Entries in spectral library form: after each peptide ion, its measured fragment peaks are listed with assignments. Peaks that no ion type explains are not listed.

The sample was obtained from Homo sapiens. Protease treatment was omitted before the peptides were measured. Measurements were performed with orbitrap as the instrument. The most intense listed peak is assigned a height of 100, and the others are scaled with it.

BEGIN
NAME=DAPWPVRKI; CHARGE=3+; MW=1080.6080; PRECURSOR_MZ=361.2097
Ion m/z   INTENSITY ion
132.102   7.0       y1
159.076   45.7      a2
159.092   18.2      W immonium
187.071   6.3       b2
260.197   2.3       y2
353.229   5.9       internal PVR
399.271   2.5       y3-NH3
416.297   3.1       y3
448.278   2.9       y7²⁺
481.323   5.9       internal PVRK
515.366   5.3       y4
595.390   2.6       y5-NH3
612.419   100.0     y5
781.467   6.9       y6-NH3
798.499   14.6      y6
END
How sure: 99%

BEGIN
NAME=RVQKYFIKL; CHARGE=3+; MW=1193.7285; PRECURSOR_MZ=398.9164
Ion m/z   INTENSITY ion
112.087   5.8       R-NH3 immonium
120.081   52.5      b2-NH3²⁺
132.102   100.0     y1
136.076   33.1      Y immonium
228.182   7.2       a2
242.186   5.9       y2-H2O
256.177   8.5       b2
260.197   9.4       y2
338.201   5.4       b5²⁺
384.234   10.2      b3
512.330   11.8      b4
794.469   9.9       a6
822.463   8.4       b6
END
How sure: 99%

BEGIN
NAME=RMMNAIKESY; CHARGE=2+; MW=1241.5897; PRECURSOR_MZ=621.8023
Ion m/z   INTENSITY ion
136.076   26.6      Y immonium
182.081   34.5      y1
189.087   4.3       internal ES-CO
199.071   7.1       internal ES-H2O
217.082   5.3       internal ES
240.134   13.8      internal KE-H2O
251.103   5.5       y2-H2O
258.145   4.9       internal KE
269.114   12.6      y2
419.190   3.9       b3
505.238   3.4       a4
516.205   3.4       b4-NH3
526.251   6.5       y4
533.232   26.1      b4
576.274   50.6      a5
587.242   13.1      b5-NH3
604.269   87.7      b5
689.358   100.0     a6
700.328   10.0      b6-NH3
717.353   96.8      b6
828.423   9.6       b7-NH3
845.449   40.2      b7
946.497   16.4      a8
956.475   32.9      b8-H2O
974.491   46.9      b8
1061.524  8.9       b9
END
How sure: 99%

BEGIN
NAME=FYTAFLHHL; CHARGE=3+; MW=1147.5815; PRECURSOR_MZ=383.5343
Ion m/z   INTENSITY ion
110.071   21.2      H immonium
120.081   100.0     F immonium
132.102   2.5       y1
136.076   52.6      Y immonium
145.097   9.2       internal TA-CO
173.092   2.8       internal TA
191.118   2.5       internal AF-CO
219.113   1.5       internal AF
237.124   5.4       internal YT-CO
247.108   5.4       internal YT-H2O
251.150   4.5       y2-H2O
265.118   2.0       internal YT
269.161   17.6      y2
275.126   8.6       internal HH
283.144   7.3       a2
311.139   3.6       b2
320.160   2.0       internal TAF
388.210   2.2       y3-H2O
394.176   1.4       b3-H2O
398.218   4.3       internal FLH
406.219   7.6       y3
469.256   1.8       internal AFLH
519.303   1.8       y4
666.372   3.5       y5
737.411   2.5       y6
END
How sure: 99%

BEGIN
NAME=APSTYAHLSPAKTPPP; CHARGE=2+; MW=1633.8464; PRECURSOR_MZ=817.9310
Ion m/z   INTENSITY ion
116.071   12.6      y1
136.076   29.7      Y immonium
141.103   9.6       a2
169.097   11.9      b2
195.113   23.9      y2-H2O
213.124   94.4      y2
296.161   29.3      internal TPP
310.177   100.0     y3
339.167   12.6      b4-H2O
357.177   10.4      b4
539.322   9.0       y5
700.346   13.8      a7
728.337   25.9      b7
813.428   9.2       a8
823.415   8.9       b8-H2O
841.425   29.2      b8
910.445   13.6      b9-H2O
928.455   29.7      b9
1224.638  9.6       b12
END
How sure: 99%